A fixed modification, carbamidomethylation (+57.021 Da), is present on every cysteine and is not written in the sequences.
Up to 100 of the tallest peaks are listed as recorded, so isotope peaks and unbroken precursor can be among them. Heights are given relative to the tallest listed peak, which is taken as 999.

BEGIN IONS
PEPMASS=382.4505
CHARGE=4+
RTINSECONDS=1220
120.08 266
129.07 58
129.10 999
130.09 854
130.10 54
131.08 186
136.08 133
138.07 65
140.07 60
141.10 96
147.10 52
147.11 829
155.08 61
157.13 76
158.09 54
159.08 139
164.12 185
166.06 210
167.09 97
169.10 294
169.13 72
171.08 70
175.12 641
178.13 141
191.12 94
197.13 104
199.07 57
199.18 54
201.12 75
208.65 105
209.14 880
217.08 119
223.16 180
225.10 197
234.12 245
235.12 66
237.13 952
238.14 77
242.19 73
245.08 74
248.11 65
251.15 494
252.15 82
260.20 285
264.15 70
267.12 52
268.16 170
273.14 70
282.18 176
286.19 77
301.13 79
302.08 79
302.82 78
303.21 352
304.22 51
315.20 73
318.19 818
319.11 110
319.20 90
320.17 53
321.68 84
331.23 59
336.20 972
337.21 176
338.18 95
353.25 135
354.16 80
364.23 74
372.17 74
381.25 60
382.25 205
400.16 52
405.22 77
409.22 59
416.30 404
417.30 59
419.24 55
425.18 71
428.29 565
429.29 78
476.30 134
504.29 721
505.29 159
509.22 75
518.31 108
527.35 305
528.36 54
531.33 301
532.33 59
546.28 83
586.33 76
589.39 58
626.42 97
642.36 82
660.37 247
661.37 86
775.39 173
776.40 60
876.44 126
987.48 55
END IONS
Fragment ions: 175.12: y1 +R, 303.21: y2 +K, 416.30: y3 +L, 208.65: y3^2+, 531.33: y4 +D, 660.37: y5 +E, 775.39: y6 +D, 876.44: y7 +T, 364.23: b3 +ILH, 158.09: y1-NH3, 286.19: y2-NH3, 642.36: y5-H2O, 321.68: y5-H2O^2+, 987.48: y8-H2O, 504.29: b5-H2O, 199.18: a2, 304.22: y2 isotope, 417.30: y3 isotope, 505.29: b5-H2O isotope, 532.33: y4 isotope, 661.37: y5 isotope, 776.40: y6 isotope
Ranked matches: {"ILHSAETDEDLKR": 0.98}
Chemical formula: C64H107N19O24
Monoisotopic mass: 1525.7736 Da
Backbone bonds with an ion: 8 of 12
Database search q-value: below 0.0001
Measured neutral mass: 1525.773 Da
Residues whose order the peaks leave open: I1-H3, S4-E6
Apparently also in the isolation window: HVVPAIK (2+, m/z 382.24): 147.11: y1, 237.13: b2, 260.20: y2, 331.23: y3, 336.20: b3, 428.29: y4, 527.35: y5, 626.42: y6

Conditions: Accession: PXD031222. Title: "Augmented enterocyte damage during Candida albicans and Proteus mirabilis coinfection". Species listed for the study: Candida albicans and Proteus mirabilis HI4320. Sample conditions: strain: HI4320; medium: KBM cell culture medium; treatment: none (unconditioned medium); time: 5 h. Protease used: trypsin. Instrument of acquisition: Q Exactive HF.